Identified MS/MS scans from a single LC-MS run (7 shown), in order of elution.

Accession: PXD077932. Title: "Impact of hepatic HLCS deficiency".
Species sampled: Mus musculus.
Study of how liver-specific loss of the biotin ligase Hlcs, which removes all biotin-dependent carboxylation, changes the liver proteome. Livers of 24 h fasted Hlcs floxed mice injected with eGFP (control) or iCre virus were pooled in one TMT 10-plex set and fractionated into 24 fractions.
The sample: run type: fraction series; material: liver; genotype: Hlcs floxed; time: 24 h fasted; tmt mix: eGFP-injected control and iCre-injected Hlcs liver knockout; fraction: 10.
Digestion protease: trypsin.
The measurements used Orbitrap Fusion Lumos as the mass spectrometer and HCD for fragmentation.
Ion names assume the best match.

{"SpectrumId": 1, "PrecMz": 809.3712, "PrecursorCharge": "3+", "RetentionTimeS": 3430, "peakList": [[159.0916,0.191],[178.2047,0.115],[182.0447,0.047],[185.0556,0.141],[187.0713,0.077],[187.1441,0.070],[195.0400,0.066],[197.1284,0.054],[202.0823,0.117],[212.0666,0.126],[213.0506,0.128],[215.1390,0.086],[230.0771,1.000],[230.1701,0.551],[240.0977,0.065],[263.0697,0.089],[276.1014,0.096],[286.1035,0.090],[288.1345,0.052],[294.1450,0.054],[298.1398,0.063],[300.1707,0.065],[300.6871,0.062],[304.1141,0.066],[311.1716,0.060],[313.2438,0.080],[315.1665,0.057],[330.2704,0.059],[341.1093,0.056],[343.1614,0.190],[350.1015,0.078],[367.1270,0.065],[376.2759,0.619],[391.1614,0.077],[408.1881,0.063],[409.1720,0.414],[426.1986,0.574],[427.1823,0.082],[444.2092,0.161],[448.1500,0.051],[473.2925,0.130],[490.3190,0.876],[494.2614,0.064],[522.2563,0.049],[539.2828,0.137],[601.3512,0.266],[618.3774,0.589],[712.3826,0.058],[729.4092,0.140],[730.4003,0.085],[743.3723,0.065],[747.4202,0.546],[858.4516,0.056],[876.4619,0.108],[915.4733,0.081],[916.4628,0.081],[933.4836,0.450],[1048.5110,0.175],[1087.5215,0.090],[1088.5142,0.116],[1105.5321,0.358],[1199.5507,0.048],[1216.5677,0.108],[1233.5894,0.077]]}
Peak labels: W immonium = 159.0916 | int GE = 187.0713 | int LT-CO = 187.1441 | int LT-H2O = 197.1284 | a2 = 202.0823 | b2-H2O = 212.0666 | b2-NH3 = 213.0506 | int LT = 215.1390 | b2 = 230.0771 | whole tag = 230.1701 | int DM[+15.9949] = 263.0697 | int M[+15.9949]Q = 276.1014 | int TSD-H2O = 286.1035 | int WT = 288.1345 | int LW = 300.1707 | int TSD = 304.1141 | a3 = 315.1665 | b3 = 343.1614 | int SDM[+15.9949] = 350.1015 | y1 = 376.2759 | b4-H2O = 426.1986 | b4-NH3 = 427.1823 | b4 = 444.2092 | int DM[+15.9949]QG = 448.1500 | y2-NH3 = 473.2925 | y2 = 490.3190 | b5-H2O = 539.2828 | y3-NH3 = 601.3512 | y3 = 618.3774 | y4-H2O = 729.4092 | y4-NH3 = 730.4003 | b6 = 743.3723 | y4 = 747.4202 | y5-H2O = 858.4516 | y5 = 876.4619 | y6-H2O = 915.4733 | y6-NH3 = 916.4628 | y6 = 933.4836 | y7 = 1048.5110 | y8-H2O = 1087.5215 | y8-NH3 = 1088.5142 | y8 = 1105.5321 | y9-NH3 = 1216.5677 | y9 = 1233.5894
Putative IDs: {"DNLTLWTSDM[+15.9949]QGDGEEQNK[+229.1629]": "98%"}

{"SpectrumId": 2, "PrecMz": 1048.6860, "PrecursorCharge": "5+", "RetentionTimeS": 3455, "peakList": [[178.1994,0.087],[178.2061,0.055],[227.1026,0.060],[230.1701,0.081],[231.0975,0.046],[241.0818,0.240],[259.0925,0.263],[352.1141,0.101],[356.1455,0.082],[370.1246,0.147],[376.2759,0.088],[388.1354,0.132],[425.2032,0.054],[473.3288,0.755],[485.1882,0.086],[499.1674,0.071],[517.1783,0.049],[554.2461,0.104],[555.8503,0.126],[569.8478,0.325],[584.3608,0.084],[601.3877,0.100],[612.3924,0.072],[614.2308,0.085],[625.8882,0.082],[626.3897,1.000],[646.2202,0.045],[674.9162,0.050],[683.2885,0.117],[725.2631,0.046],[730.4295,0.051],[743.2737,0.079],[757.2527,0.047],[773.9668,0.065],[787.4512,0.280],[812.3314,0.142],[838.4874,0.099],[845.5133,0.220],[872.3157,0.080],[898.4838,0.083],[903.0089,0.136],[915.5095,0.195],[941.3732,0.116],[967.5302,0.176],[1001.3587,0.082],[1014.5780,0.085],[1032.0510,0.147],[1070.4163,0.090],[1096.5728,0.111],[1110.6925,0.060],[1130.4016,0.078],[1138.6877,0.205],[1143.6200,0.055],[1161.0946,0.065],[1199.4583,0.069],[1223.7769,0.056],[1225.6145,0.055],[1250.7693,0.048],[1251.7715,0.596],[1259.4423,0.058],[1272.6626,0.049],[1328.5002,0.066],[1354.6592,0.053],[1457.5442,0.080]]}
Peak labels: int EP = 227.1026 | whole tag = 230.1701 | int TE = 231.0975 | int EE-H2O = 241.0818 | int EE = 259.0925 | int EEP = 356.1455 | int EEE-H2O = 370.1246 | y1 = 376.2759 | int EEE = 388.1354 | int PPTE = 425.2032 | y2 = 473.3288 | int EEEP = 485.1882 | int EEEE = 517.1783 | int PPTEE = 554.2461 | b6++ = 569.8478 | y3-NH3 = 584.3608 | y3 = 601.3877 | int PEEEE = 614.2308 | b7++ = 626.3897 | b8++ = 674.9162 | int PPTEEE = 683.2885 | y4 = 730.4295 | int PEEEEE = 743.2737 | b10++ = 773.9668 | y5 = 787.4512 | b11++ = 838.4874 | b3 = 845.5133 | y6-NH3 = 898.4838 | b12++ = 903.0089 | y6 = 915.5095 | b13++ = 967.5302 | y7 = 1014.5780 | b14++ = 1032.0510 | b15++ = 1096.5728 | a6 = 1110.6925 | b6 = 1138.6877 | y8 = 1143.6200 | b16++ = 1161.0946 | a7 = 1223.7769 | b17++ = 1225.6145 | b7 = 1251.7715 | y9 = 1272.6626 | b19++ = 1354.6592
Putative IDs: {"[+229.1629]-EEK[+229.1629]PPVLPPTEEEEEEEEEPEEEEEEEEEEEVQGEQPK[+229.1629] with an M+1 precursor": "99%"}

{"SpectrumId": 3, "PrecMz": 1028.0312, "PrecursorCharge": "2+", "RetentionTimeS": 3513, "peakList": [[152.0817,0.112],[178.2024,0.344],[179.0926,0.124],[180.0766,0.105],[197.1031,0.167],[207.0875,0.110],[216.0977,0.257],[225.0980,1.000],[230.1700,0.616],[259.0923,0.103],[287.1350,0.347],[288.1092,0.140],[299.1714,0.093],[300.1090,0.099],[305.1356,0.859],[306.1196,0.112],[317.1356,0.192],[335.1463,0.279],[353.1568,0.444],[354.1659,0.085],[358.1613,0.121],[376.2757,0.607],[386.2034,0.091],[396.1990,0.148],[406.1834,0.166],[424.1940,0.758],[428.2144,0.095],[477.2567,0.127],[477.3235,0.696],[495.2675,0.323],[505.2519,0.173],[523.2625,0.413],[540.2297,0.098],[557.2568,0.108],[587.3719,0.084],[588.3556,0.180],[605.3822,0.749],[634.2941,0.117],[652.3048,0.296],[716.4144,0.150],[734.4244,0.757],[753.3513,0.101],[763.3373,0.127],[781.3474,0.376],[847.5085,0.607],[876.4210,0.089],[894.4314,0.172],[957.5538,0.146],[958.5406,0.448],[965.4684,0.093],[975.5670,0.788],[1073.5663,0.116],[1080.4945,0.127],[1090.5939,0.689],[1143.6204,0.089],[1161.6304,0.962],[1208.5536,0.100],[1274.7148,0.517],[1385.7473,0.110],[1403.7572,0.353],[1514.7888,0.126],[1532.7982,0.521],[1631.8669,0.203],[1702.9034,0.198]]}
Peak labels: a2 = 197.1031 | b2-H2O = 207.0875 | int SQ = 216.0977 | b2 = 225.0980 | whole tag = 230.1700 | int EE = 259.0923 | int SQA = 287.1350 | int QAV = 299.1714 | b3-H2O = 335.1463 | b3 = 353.1568 | int VEE = 358.1613 | y1 = 376.2757 | int SQAV = 386.2034 | a4 = 396.1990 | b4-H2O = 406.1834 | b4 = 424.1940 | int QAVE = 428.2144 | y2 = 477.3235 | a5 = 495.2675 | b5-H2O = 505.2519 | b5 = 523.2625 | y3-H2O = 587.3719 | y3-NH3 = 588.3556 | y3 = 605.3822 | b6-H2O = 634.2941 | b6 = 652.3048 | y4-H2O = 716.4144 | y4 = 734.4244 | a7 = 753.3513 | b7-H2O = 763.3373 | b7 = 781.3474 | y5 = 847.5085 | b8-H2O = 876.4210 | b8 = 894.4314 | y6-H2O = 957.5538 | y6-NH3 = 958.5406 | b9 = 965.4684 | y6 = 975.5670 | y7-NH3 = 1073.5663 | b10 = 1080.4945 | y7 = 1090.5939 | y8-H2O = 1143.6204 | y8 = 1161.6304 | b11 = 1208.5536 | y9 = 1274.7148 | y10-H2O = 1385.7473 | y10 = 1403.7572 | y11-H2O = 1514.7888 | y11 = 1532.7982 | y12 = 1631.8669 | y13 = 1702.9034
Putative IDs: {"HSQAVEELADQLEQTK[+229.1629]": "99%"}

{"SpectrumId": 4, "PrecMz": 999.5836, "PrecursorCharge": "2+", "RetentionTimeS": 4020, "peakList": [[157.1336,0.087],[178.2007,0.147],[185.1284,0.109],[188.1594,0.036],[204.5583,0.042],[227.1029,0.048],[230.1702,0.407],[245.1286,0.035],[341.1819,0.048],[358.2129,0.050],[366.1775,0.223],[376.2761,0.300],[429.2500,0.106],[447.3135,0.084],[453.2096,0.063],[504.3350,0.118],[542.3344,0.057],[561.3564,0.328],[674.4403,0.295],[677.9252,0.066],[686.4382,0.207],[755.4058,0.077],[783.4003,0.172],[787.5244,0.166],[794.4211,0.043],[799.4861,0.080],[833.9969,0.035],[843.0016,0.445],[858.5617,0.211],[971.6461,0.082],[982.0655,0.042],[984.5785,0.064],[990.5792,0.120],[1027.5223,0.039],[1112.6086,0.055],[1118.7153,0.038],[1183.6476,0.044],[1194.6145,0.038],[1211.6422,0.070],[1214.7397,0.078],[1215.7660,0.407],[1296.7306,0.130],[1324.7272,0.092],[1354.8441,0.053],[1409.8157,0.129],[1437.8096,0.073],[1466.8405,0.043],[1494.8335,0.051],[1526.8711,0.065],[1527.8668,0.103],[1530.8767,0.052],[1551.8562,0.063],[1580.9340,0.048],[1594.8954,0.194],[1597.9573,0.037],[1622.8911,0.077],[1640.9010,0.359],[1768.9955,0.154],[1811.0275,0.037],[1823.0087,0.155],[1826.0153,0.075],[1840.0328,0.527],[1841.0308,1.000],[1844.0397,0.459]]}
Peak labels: a2 = 157.1336 | b2 = 185.1284 | int PE = 227.1029 | whole tag = 230.1702 | int PF = 245.1286 | int PFL = 358.2129 | y1 = 376.2761 | int PFLA = 429.2500 | y2 = 447.3135 | y3 = 504.3350 | int PFLAI = 542.3344 | y4 = 561.3564 | y5 = 674.4403 | y11-NH3++ = 677.9252 | y11++ = 686.4382 | a7 = 755.4058 | b7 = 783.4003 | y6 = 787.5244 | y13++ = 799.4861 | y14-H2O++ = 833.9969 | y14++ = 843.0016 | y7 = 858.5617 | y8 = 971.6461 | precursor-H2O++ = 990.5792 | b9 = 1027.5223 | y9 = 1118.7153 | a11 = 1183.6476 | b11-NH3 = 1194.6145 | b11 = 1211.6422 | y10 = 1215.7660 | a12 = 1296.7306 | b12 = 1324.7272 | y11-NH3 = 1354.8441 | a13 = 1409.8157 | b13 = 1437.8096 | a14 = 1466.8405 | b14 = 1494.8335 | b15 = 1551.8562 | y13-NH3 = 1580.9340 | a16 = 1594.8954 | y13 = 1597.9573 | b16 = 1622.8911
Putative IDs: {"ALESPERPFLAILGGAK[+229.1629]": "99%"}

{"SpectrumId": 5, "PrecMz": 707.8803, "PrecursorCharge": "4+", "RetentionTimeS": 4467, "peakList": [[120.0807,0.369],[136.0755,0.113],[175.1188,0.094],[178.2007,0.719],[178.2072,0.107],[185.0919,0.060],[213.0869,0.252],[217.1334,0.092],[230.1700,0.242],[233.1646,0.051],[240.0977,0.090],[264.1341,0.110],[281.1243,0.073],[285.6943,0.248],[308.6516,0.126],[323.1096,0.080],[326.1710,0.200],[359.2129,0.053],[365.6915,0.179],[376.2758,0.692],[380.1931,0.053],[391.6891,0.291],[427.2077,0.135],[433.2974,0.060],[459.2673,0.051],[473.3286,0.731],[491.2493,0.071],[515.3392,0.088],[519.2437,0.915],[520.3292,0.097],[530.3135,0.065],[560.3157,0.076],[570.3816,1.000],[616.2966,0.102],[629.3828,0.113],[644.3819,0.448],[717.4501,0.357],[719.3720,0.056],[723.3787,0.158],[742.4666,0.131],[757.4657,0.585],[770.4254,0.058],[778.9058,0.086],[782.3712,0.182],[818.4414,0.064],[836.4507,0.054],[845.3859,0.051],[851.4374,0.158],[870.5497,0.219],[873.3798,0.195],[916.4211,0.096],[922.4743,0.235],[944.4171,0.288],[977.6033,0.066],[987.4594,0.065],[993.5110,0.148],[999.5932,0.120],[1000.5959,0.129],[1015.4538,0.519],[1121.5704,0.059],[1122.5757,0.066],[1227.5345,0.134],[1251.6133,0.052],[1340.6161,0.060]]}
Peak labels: F immonium = 120.0807 | int PS = 185.0919 | int PD = 213.0869 | whole tag = 230.1700 | y3++ = 285.6943 | int PDL = 326.1710 | b1 = 359.2129 | y1 = 376.2758 | y2 = 473.3286 | a2 = 491.2493 | b2 = 519.2437 | y3 = 570.3816 | b3 = 616.2966 | y4 = 717.4501 | a5 = 845.3859 | b5 = 873.3798 | a6 = 916.4211 | b6 = 944.4171 | y6 = 977.6033 | a7 = 987.4594 | b7 = 1015.4538 | b9 = 1227.5345 | b10 = 1340.6161
Putative IDs: {"[+229.1629]-EC[+57.0215]PPC[+57.0215]AAPDLLGGPSVFIFPPK[+229.1629] with an M+1 precursor": "99%"}

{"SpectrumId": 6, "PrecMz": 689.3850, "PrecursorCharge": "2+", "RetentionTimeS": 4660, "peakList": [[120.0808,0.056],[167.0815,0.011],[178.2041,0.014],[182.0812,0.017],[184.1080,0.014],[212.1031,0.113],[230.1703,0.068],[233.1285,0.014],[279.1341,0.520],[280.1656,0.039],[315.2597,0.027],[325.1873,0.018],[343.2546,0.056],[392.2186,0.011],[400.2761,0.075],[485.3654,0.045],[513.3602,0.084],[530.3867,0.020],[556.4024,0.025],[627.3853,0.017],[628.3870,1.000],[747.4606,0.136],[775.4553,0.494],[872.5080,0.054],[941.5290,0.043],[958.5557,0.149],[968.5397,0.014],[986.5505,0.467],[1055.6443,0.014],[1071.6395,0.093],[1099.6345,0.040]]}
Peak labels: F immonium = 120.0808 | y1 = 182.0812 | int PN-CO = 184.1080 | int PN = 212.1031 | whole tag = 230.1703 | y2 = 279.1341 | a1 = 315.2597 | int PNL = 325.1873 | b1 = 343.2546 | y3 = 392.2186 | b2 = 400.2761 | a3 = 485.3654 | b3 = 513.3602 | b4 = 628.3870 | a5 = 747.4606 | b5 = 775.4553 | b6 = 872.5080 | a7 = 958.5557 | b7-H2O = 968.5397 | b7 = 986.5505 | a8 = 1071.6395 | b8 = 1099.6345
Putative IDs: {"[+229.1629]-LGLDFPNLPY": "99%"}

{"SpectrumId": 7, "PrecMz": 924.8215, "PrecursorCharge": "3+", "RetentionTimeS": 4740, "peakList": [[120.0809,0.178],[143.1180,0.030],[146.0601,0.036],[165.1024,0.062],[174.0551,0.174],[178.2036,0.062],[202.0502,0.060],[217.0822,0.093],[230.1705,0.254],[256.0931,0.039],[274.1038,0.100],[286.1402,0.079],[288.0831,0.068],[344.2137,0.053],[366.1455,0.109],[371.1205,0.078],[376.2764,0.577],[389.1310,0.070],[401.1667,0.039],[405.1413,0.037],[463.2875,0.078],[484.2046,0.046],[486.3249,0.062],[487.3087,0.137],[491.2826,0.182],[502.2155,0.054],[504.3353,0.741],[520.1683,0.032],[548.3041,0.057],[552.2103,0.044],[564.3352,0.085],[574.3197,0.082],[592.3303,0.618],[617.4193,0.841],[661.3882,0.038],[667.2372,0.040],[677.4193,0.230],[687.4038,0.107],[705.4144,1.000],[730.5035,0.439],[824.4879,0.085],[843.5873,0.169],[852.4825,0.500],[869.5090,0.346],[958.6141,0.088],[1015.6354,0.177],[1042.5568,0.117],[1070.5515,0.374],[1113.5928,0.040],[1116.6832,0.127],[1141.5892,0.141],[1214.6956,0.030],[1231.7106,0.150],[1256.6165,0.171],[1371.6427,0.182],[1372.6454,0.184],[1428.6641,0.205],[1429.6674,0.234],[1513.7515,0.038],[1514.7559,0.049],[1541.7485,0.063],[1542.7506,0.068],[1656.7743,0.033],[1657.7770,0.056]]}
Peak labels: F immonium = 120.0809 | int DT = 217.0822 | whole tag = 230.1705 | int DTG-H2O = 256.0931 | int DTG = 274.1038 | int DGL = 286.1402 | int DDG = 288.0831 | b2 = 344.2137 | int FW[+31.9898] = 366.1455 | y1 = 376.2764 | int DTGD = 389.1310 | int DDGL = 401.1667 | int W[+31.9898]AD = 405.1413 | a3 = 463.2875 | y2-H2O = 486.3249 | y2-NH3 = 487.3087 | b3 = 491.2826 | y2 = 504.3353 | int W[+31.9898]ADD = 520.1683 | int FW[+31.9898]AD = 552.2103 | a4 = 564.3352 | b4-H2O = 574.3197 | b4 = 592.3303 | y3 = 617.4193 | a5 = 677.4193 | b5-H2O = 687.4038 | b5 = 705.4144 | y4 = 730.5035 | a6 = 824.4879 | y5 = 843.5873 | b6 = 852.4825 | y6 = 958.6141 | y7 = 1015.6354 | a7 = 1042.5568 | b7 = 1070.5515 | a8 = 1113.5928 | y8 = 1116.6832 | b8 = 1141.5892 | y9 = 1231.7106 | b9 = 1256.6165 | b10 = 1371.6427 | b10 13C = 1372.6454 | b11 = 1428.6641 | b11 13C = 1429.6674 | a12 = 1513.7515 | a12 13C = 1514.7559 | b12 = 1541.7485 | b12 13C = 1542.7506 | b13 = 1656.7743 | b13 13C = 1657.7770
Putative IDs: {"[+229.1629]-GGFTIFW[+31.9898]ADDGLDTGDLLLQK[+229.1629]": "90%"}